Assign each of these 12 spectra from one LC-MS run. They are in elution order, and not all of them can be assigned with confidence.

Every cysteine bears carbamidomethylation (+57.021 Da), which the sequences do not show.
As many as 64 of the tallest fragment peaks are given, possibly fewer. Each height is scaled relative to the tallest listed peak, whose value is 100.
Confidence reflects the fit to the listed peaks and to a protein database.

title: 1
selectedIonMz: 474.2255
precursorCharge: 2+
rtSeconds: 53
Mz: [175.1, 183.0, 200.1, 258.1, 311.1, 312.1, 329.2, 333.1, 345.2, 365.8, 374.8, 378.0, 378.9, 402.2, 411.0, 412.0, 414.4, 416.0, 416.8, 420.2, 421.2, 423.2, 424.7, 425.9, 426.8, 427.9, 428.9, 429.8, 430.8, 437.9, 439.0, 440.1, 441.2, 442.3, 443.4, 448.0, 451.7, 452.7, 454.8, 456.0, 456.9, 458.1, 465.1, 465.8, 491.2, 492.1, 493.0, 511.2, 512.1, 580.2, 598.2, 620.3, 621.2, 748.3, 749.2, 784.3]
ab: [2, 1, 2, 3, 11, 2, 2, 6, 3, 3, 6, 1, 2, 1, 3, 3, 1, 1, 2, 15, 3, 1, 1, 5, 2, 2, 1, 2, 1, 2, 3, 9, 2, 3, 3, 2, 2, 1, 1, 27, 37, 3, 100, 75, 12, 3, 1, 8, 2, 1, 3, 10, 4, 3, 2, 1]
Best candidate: QAQEASGEK
How sure: very strong
Other possibilities: -
Intensity explained: 50% | Organism: Mus musculus
Identified fragments:
258.1	y2-H2O
311.1	b3-NH3
333.1	y3
374.8	y7++
420.2	y4
421.2	y4 iso1
440.1	b4-NH3
441.2	b4-NH3 iso1
465.1	p-H2O++
491.2	y5
492.1	y5 iso1
511.2	b5-NH3
512.1	b5-NH3 iso1
598.2	b6-NH3
620.3	y6
621.2	y6 iso1
748.3	y7
749.2	y7 iso1

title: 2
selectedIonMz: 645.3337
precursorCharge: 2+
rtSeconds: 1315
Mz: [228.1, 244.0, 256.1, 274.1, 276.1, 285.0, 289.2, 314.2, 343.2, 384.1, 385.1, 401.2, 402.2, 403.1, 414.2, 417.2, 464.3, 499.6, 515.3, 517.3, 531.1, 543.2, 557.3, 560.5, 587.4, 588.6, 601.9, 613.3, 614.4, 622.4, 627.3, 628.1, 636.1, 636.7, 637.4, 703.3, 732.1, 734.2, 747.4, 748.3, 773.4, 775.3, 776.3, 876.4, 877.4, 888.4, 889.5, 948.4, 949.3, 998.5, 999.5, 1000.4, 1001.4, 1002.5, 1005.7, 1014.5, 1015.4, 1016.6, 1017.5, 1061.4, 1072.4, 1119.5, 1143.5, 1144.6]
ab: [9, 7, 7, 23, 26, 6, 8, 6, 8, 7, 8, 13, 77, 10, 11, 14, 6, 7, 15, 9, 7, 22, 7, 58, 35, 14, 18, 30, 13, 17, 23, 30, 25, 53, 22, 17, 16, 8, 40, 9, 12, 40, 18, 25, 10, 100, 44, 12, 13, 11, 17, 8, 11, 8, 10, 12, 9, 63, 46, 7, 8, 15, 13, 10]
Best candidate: AQSDELEKIEK
How sure: moderate
Other possibilities: -
Identified fragments:
276.1	y2
384.1	b4-H2O
385.1	b4-NH3
402.2	b4
403.1	b4 iso1
517.3	y4
531.1	b5
627.3	b6-NH3
636.7	p-H2O++
773.4	b7
888.4	y7
889.5	y7 iso1
1014.5	b9
1015.4	b9 iso1
1143.5	b10
1144.6	b10 iso1

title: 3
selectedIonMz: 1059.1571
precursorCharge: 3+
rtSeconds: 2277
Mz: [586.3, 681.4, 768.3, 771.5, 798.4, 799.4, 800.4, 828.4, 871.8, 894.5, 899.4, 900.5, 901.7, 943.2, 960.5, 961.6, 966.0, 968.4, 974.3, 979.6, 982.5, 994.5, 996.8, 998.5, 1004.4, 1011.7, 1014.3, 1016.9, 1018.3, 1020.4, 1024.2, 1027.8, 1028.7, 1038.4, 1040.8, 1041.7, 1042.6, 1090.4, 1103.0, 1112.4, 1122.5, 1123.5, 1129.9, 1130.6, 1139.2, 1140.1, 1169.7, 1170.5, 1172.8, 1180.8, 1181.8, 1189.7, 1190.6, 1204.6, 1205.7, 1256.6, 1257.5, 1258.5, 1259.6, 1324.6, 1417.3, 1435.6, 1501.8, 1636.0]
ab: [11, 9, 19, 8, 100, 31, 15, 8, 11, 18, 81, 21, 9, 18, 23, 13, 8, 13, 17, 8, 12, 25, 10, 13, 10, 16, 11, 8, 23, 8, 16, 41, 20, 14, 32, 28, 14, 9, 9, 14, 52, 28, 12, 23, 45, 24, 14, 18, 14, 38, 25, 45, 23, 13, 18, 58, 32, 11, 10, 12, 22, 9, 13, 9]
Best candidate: IHSANSASPEGAPTDAENGISGNVTPDQDPAR
How sure: strong
Other possibilities: -
Intensity explained: 53% | Organism: Mus musculus
Identified fragments:
586.3	y5
681.4	b7
768.3	b8
798.4	y7
799.4	y7 iso1
899.4	y8
900.5	y8 iso1
960.5	b20++
994.5	b10
998.5	y9
1004.4	b21++
1027.8	y20++
1112.4	y10
1122.5	b12
1123.5	b12 iso1
1139.2	b24++
1169.7	y11
1189.7	b25++
1204.6	y24++
1256.6	y12
1257.5	y12 iso1
1417.3	b29++
1435.6	b15

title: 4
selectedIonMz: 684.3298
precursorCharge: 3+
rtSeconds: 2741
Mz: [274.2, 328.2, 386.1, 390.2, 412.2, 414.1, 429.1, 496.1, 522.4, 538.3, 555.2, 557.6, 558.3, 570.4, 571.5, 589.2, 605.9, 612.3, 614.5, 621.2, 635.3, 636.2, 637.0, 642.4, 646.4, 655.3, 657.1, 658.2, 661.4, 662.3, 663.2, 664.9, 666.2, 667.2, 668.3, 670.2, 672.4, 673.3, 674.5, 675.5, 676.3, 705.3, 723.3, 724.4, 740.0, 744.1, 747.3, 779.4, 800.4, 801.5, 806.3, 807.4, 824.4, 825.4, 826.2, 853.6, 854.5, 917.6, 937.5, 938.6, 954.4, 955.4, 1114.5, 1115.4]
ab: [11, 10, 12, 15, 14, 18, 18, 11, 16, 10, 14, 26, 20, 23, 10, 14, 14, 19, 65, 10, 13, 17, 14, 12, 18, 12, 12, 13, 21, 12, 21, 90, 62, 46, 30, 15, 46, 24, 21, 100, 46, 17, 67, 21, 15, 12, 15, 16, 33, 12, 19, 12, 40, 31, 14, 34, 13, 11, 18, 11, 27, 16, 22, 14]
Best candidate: GAAQGGLDTSNAALTGTMDTAK
How sure: strong
Other possibilities: -
Intensity explained: 39% | Organism: Mus musculus
Identified fragments:
328.2	b4
522.4	b12++
538.3	b7-NH3
555.2	b7
614.5	b14++
664.9	b15++
666.2	y6
670.2	b8
705.3	y7-H2O
723.3	y7
724.4	y7 iso1
744.1	b17++
800.4	b18-H2O++
806.3	y8-H2O
807.4	y8-H2O iso1
824.4	y8
917.6	b20++ or y19-H2O++
937.5	y9
938.6	y9 iso1
1114.5	b13
1115.4	b13 iso1

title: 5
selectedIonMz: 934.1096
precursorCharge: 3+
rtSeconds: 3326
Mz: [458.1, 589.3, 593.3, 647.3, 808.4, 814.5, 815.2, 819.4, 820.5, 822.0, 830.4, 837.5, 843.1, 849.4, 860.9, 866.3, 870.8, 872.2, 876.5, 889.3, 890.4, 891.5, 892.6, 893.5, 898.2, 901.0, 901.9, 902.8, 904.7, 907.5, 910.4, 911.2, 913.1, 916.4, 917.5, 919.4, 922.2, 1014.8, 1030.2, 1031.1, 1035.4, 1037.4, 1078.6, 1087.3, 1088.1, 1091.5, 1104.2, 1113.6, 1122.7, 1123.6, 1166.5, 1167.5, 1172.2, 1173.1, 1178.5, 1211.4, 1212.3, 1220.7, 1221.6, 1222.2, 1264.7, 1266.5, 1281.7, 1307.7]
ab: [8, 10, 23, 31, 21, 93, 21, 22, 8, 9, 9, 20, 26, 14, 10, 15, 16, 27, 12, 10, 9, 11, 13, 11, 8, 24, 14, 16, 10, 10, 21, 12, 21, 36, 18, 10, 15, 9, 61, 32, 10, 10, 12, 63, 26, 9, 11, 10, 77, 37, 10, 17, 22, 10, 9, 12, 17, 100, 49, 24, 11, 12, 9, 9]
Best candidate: VSSSPVANGM[+15.9949]ASGSSTVSFSHTLPDFSK
How sure: strong
Other possibilities: -
Intensity explained: 36% | Organism: Mus musculus
Identified fragments:
458.1	b5
593.3	y5
814.5	y24+++
892.6	y17++
1030.2	y20++
1087.3	y21++
1122.7	y22++
1172.2	y23++
1178.5	y10
1220.7	y24++
1307.7	y26++

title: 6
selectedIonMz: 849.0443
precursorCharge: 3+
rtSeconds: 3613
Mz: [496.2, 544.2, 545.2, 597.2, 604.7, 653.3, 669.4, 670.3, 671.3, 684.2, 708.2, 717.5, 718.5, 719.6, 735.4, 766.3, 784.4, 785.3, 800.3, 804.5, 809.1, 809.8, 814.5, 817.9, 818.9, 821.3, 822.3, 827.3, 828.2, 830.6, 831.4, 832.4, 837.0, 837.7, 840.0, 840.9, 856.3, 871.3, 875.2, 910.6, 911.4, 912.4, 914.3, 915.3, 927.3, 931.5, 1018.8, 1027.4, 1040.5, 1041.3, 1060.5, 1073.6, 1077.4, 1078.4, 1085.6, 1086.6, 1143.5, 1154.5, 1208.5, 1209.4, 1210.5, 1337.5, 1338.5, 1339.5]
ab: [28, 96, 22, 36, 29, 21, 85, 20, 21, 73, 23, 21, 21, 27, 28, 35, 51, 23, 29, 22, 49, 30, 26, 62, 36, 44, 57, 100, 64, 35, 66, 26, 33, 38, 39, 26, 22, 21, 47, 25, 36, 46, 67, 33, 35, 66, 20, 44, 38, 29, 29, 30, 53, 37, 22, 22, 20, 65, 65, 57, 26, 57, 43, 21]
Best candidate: M[+15.9949]EGGSTEIGAQMPSLEGGLSTSDM[+15.9949]K
How sure: moderate
Other possibilities: MEGGSTEIGAQM[+15.9949]PSLEGGLSTSDM[+15.9949]K (very weak)
Organism: Mus musculus
Identified fragments for the leading candidate:
496.2	y4
597.2	y5
604.7	b12++
653.3	b13++
669.4	y13++
684.2	y6
708.2	b7
817.9	b16++
821.3	b8
875.2	b18++
910.6	y18-H2O++
911.4	y9
931.5	b19++
1040.5	y10
1041.3	y10 iso1
1077.4	b11
1078.4	b11 iso1
1208.5	b12
1209.4	b12 iso1
1337.5	y13
1338.5	y13 iso1

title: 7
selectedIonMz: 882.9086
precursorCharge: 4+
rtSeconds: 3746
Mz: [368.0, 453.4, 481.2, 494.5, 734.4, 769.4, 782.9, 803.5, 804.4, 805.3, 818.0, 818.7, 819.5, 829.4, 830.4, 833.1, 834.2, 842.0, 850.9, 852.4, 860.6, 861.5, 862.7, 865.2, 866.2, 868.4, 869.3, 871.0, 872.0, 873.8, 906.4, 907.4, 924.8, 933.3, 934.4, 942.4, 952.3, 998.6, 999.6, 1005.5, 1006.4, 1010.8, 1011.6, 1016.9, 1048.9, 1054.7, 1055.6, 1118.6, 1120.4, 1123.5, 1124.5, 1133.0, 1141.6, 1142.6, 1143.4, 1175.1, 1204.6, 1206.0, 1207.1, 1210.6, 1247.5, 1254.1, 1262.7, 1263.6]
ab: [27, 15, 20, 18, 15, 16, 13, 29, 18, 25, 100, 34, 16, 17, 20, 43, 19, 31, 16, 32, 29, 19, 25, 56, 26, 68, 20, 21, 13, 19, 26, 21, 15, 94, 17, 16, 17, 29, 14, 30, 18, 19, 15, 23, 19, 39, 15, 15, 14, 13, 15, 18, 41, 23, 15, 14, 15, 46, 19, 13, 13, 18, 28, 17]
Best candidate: M[+15.9949]GYLPVQTVLEGDNMETPASSPQLSHDDTHSR
How sure: strong
Other possibilities: -
Intensity explained: 45% | Organism: Mus musculus
Identified fragments:
368.0	b3
481.2	b4
769.4	y14++
805.3	b7
818.0	y15++
833.1	b15++
842.0	y23+++
868.4	y16++
906.4	b8
933.3	y17++
998.6	y18++
1005.5	b9
1006.4	b9 iso1
1054.7	y29+++
1118.6	b10
1141.6	y21++
1206.0	y22++
1247.5	b11
1262.7	y23++

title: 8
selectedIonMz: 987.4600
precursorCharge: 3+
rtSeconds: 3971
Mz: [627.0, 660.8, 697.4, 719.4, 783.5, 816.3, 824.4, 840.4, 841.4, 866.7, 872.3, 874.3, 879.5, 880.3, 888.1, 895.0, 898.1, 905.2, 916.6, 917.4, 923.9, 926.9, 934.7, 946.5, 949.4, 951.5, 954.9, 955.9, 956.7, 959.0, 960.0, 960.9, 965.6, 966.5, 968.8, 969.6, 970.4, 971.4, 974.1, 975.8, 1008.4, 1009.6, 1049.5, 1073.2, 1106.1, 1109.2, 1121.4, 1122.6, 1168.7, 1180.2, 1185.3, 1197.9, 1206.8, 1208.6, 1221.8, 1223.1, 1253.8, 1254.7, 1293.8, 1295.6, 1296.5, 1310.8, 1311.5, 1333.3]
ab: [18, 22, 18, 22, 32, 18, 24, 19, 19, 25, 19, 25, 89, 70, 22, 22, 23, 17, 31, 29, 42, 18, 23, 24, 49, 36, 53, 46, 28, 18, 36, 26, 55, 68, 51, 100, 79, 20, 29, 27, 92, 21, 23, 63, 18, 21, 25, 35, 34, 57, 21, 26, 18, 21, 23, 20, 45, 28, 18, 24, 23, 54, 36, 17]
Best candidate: DPQNM[+15.9949]DVEYTEVEVSSLEPHQALGTR
How sure: strong
Other possibilities: -
Intensity explained: 30% | Organism: Mus musculus
Identified fragments:
816.3	b7
824.4	b14-H2O++
874.3	y23+++
879.5	y8
926.9	y17++
949.4	y25+++
1008.4	y9
1009.6	y9 iso1
1073.2	y19++
1122.6	y20++
1180.2	y21++
1208.6	y11
1253.8	y22++
1295.6	y12
1296.5	y12 iso1
1310.8	y23++

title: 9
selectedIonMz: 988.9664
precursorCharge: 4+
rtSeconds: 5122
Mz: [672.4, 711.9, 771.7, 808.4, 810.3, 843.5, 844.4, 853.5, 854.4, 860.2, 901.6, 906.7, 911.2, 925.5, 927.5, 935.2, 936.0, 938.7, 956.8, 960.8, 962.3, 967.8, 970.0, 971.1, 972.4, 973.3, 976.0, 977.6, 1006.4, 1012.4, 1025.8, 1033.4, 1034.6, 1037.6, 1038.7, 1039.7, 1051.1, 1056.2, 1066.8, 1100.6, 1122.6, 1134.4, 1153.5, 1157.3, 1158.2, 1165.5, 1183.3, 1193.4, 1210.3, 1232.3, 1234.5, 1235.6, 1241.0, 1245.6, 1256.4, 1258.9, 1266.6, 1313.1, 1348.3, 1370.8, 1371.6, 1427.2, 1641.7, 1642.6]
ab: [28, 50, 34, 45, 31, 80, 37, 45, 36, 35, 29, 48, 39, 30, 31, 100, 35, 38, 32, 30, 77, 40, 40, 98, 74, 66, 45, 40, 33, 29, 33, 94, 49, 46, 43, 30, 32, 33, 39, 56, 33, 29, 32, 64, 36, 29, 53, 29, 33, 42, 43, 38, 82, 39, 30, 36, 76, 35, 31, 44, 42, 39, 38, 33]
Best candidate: SSIHTFMTQPEYPADDELSQSFLDIQEGNPELVSK
How sure: strong
Other possibilities: -
Intensity explained: 27% | Organism: Mus musculus
Identified fragments:
672.4	y6
711.9	b12++
843.5	y8
844.4	y8 iso1
853.5	b15++
972.4	y9
1033.4	b9
1034.6	b9 iso1
1100.6	y10
1183.3	b21++
1256.4	b22++
1313.1	b23++
1370.8	b24++
1427.2	b25++
1641.7	b29++

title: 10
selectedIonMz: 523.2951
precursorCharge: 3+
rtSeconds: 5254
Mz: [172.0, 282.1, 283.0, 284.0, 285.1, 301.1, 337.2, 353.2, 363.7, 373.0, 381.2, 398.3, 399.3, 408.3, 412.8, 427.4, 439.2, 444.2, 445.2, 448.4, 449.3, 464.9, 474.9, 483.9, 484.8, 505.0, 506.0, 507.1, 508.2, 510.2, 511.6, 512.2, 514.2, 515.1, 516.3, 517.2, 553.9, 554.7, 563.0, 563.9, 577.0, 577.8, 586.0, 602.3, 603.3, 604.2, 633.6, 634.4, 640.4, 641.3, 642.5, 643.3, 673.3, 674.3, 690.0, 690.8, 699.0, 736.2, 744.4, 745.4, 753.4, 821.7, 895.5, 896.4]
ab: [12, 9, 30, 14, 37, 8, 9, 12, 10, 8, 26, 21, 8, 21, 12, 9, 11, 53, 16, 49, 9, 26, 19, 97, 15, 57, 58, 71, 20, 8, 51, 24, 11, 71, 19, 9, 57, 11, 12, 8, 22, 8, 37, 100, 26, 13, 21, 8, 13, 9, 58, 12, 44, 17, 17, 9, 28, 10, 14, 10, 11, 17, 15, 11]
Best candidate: GNLLELLAAASAPAEK
How sure: very strong
Other possibilities: -
Intensity explained: 60% | Organism: Mus musculus
Identified fragments:
172.0	b2
285.1	b3
337.2	y7++
373.0	y8++
381.2	b4-NH3
398.3	b4
408.3	y9++
412.8	b8++
439.2	b9-H2O++
444.2	y4
445.2	y4 iso1
448.4	b9++
464.9	y10++
483.9	b10++
510.2	b5-NH3
515.1	y5
516.3	y5 iso1
553.9	b12-H2O++
563.0	b12++
586.0	y12++
602.3	y6
603.3	y6 iso1
640.4	b6
642.5	y13++
673.3	y7
674.3	y7 iso1
699.0	y14++
744.4	y8
753.4	b7
895.5	b9
896.4	b9 iso1

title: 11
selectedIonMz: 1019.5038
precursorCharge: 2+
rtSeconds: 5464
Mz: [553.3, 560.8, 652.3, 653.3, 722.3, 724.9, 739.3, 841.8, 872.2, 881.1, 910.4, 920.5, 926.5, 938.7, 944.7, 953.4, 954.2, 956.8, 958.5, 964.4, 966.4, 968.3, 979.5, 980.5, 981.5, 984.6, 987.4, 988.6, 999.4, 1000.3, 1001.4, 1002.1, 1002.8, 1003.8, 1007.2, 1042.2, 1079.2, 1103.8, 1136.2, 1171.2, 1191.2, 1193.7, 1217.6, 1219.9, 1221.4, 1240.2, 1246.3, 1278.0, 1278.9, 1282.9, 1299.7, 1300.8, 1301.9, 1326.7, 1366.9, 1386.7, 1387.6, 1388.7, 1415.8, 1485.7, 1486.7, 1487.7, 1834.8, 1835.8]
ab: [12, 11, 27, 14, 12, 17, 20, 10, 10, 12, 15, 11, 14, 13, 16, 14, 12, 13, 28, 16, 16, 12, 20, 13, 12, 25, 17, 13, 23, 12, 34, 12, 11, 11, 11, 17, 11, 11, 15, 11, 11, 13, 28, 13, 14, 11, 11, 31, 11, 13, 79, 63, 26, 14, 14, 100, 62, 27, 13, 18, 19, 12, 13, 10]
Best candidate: NYFQVSPEYFSM[+15.9949]LLVGK
How sure: strong
Other possibilities: -
Intensity explained: 39% | Organism: Mus musculus
Identified fragments:
553.3	b4
652.3	b5
653.3	b5 iso1
722.3	b6-NH3
739.3	b6
881.1	y15++
910.4	y8
1299.7	y11
1300.8	y11 iso1
1386.7	y12
1387.6	y12 iso1
1485.7	y13
1486.7	y13 iso1
1834.8	b15
1835.8	b15 iso1

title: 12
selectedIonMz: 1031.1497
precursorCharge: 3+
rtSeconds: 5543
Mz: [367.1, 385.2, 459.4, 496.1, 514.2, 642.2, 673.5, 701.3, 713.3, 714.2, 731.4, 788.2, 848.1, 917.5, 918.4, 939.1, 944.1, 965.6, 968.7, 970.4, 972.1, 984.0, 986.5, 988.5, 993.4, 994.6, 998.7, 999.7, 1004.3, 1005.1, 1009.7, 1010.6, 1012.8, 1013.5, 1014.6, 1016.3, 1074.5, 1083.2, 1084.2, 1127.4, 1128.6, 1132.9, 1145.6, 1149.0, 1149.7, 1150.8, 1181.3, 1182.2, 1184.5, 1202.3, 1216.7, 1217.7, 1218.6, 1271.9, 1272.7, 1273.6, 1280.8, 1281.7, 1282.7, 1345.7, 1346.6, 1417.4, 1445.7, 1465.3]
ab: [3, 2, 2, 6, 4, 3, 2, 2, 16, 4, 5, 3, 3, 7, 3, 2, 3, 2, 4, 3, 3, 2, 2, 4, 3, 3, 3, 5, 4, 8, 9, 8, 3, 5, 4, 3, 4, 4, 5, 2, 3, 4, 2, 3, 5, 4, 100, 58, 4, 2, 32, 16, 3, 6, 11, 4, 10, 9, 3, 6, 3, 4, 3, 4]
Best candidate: EEGSEQAPVM[+15.9949]SEDELVSIIDGVLRDDDK
How sure: strong
Other possibilities: -
Intensity explained: 44% | Organism: Mus musculus
Identified fragments:
385.2	b4-H2O
713.3	b7-H2O
731.4	b7
1009.7	y18++
1074.5	b10
1083.2	y19++
1128.6	y10-NH3
1145.6	y10
1181.3	y21++
1216.7	y22++
1280.8	y23++
1345.7	y12
1346.6	y12 iso1
1417.4	y26++

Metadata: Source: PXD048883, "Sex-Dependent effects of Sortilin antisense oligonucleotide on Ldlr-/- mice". The biological source of the sample is Mus musculus. The enzyme used for digestion was trypsin. Which instrument and fragmentation? Orbitrap Fusion Lumos and CID. The fragment scans are low resolution (about ±0.5 m/z).